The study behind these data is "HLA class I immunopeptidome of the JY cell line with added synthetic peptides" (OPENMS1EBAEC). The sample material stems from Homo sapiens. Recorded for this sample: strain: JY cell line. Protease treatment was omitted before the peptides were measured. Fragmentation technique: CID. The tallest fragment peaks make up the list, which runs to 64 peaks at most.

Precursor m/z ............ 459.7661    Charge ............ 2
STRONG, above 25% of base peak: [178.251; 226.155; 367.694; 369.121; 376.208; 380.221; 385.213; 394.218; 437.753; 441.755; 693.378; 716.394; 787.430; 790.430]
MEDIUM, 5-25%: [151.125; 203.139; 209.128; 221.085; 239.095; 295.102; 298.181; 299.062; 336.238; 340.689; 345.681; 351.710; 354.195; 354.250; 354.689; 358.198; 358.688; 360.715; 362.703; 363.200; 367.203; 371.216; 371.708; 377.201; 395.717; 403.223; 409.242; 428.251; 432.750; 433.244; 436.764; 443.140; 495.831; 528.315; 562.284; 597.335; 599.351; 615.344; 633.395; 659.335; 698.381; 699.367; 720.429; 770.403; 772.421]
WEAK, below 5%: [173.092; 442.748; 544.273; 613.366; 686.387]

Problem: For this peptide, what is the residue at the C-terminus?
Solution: Leucine or isoleucine, written L/I.

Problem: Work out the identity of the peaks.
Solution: 203.139 = y2, 693.378 = y7, 790.430 = y8, 395.717 = y8++, 226.155 = b2, 354.250 = b3, 528.315 = b5, 615.344 = b6, 716.394 = b7, 787.430 = b8, 394.218 = b8++, 772.421 = y8-H2O, 209.128 = b2-NH3, 336.238 = b3-H2O, 597.335 = b6-H2O, 698.381 = b7-H2O, 699.367 = b7-NH3, 770.403 = b8-NH3, 385.213 = b8-H2O++, 173.092 = internal-TA

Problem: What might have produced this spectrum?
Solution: {"KPKSSSTAL": "99%"}